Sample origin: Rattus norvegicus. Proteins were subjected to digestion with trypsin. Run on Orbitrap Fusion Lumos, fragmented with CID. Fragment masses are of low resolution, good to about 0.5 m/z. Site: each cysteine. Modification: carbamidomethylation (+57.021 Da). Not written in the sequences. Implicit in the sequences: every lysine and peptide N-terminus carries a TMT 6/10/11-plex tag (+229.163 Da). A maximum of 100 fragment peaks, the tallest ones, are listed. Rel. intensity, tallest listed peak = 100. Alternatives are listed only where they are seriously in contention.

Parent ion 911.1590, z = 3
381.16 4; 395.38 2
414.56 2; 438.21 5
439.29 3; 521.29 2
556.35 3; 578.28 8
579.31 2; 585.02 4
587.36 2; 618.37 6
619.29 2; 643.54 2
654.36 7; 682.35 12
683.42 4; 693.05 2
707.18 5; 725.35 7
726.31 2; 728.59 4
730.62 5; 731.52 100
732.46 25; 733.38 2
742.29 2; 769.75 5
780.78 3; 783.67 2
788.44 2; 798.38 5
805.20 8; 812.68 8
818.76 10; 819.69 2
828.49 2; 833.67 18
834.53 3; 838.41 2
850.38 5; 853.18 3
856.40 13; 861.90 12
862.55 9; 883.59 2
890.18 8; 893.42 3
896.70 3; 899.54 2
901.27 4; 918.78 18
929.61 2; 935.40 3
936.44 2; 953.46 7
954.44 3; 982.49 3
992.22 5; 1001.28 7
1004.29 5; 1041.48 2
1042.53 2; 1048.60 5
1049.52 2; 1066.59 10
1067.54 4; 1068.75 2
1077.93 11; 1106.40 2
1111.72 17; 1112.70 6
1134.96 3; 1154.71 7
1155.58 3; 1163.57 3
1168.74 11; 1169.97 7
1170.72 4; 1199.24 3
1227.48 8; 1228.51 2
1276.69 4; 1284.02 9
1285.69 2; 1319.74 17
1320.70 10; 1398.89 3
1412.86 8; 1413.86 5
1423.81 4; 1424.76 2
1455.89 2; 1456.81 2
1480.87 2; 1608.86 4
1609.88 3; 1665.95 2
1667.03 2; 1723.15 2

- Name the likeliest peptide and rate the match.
  GALFLPPGEGPFPGVIDLFGGAGGLF - firm

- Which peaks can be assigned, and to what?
  m/z 731.52: b_5
m/z 732.46: b_5 M+1
m/z 833.67: b_15²⁺
m/z 1319.74: y_14
m/z 1111.72: b_9
m/z 1077.93: b_19²⁺
m/z 1168.74: b_10
m/z 1320.70: y_14 M+1
m/z 1066.59: y_11
m/z 1284.02: b_25²⁺
m/z 578.28: y_7
m/z 1412.86: b_12
m/z 890.18: b_16²⁺
m/z 953.46: y_10
m/z 725.35: y_8
m/z 618.37: b_4
m/z 1112.70: b_9 M+1
m/z 1004.29: b_18²⁺
m/z 1413.86: b_12 M+1
m/z 1067.54: y_11 M+1
m/z 954.44: y_10 M+1
m/z 726.31: y_8 M+1
m/z 521.29: y_6
m/z 619.29: b_4 M+1
m/z 1667.03: b_15 M+1
m/z 838.41: y_9
m/z 828.49: b_6
m/z 579.31: y_7 M+1
m/z 1665.95: b_15

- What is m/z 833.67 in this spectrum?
  Assignment for m/z 833.67: b_15²⁺, i.e. the first 15 residues (GALFLPPGEGPFPGV), charge 2+.

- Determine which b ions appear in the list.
  b4, b5, b6, b9, b10, b12, b15, b16, b18, b19 and b25.

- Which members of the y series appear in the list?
  y6, y7, y8, y9, y10, y11 and y14.